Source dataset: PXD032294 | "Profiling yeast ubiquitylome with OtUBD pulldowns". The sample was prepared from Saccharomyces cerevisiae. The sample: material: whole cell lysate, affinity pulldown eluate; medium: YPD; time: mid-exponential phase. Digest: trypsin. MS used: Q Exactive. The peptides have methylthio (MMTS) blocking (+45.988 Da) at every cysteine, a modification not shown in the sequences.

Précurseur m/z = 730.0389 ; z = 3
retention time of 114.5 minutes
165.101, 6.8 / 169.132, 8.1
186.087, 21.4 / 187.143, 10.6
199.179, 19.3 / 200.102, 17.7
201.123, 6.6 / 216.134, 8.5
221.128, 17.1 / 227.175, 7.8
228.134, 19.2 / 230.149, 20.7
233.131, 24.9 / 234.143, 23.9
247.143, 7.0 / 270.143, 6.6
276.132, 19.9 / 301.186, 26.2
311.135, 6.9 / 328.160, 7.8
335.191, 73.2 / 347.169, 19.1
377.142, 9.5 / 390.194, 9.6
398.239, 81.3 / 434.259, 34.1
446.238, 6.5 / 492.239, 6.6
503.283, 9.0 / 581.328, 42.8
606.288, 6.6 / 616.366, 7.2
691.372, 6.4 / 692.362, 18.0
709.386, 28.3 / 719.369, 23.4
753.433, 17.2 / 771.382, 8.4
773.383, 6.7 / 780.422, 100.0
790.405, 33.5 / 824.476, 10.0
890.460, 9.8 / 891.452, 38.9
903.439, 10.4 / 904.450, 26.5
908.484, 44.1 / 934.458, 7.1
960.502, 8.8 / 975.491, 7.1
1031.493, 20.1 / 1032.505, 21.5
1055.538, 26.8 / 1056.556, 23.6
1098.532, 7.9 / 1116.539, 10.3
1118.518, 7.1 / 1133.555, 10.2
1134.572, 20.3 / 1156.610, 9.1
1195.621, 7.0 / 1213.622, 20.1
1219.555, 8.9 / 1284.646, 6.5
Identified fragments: 186.09: internal AN | 200.10: internal QA | 201.12: internal VT | 216.13: y2-H2O+ | 228.13: internal NL | 230.15: b2+ | 234.14: y2+ | 247.14: internal FV | 276.13: internal FQ | 328.16: internal QAQ | 335.19: y3+ | 347.17: internal FQA | 377.14: internal FDN | 434.26: y4+ | 446.24: internal AQFV | 492.24: b4+ | 581.33: y5+ | 606.29: b5+ | 691.37: y6-H2O+ | 692.36: y6-NH3+ | 709.39: y6+ | 719.37: b6+ | 773.38: b7-NH3+ | 780.42: y7+ | 790.41: b7+ | 890.46: y8-H2O+ | 891.45: y8-NH3+ | 904.45: b8+ | 908.48: y8+ | 975.49: b9+ | 1032.51: b10+ | 1055.54: y9+ | 1116.54: b11-NH3+ | 1133.56: b11+ | 1213.62: y11+ | 1284.65: y12+
Candidate sequences:
- TKFDNLANAGTFQAQFVTSK | confident
Molecular formula: C98H150N26O31; Monoisotopic mass: 2187.0960 Da; Precursor mass error: -0.5 ppm; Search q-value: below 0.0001; Source protein: Sulfite reductase [NADPH] flavoprotein component (MET10, P39692); Stretches of unproven order: T1-K2, F3-D4, S19-K20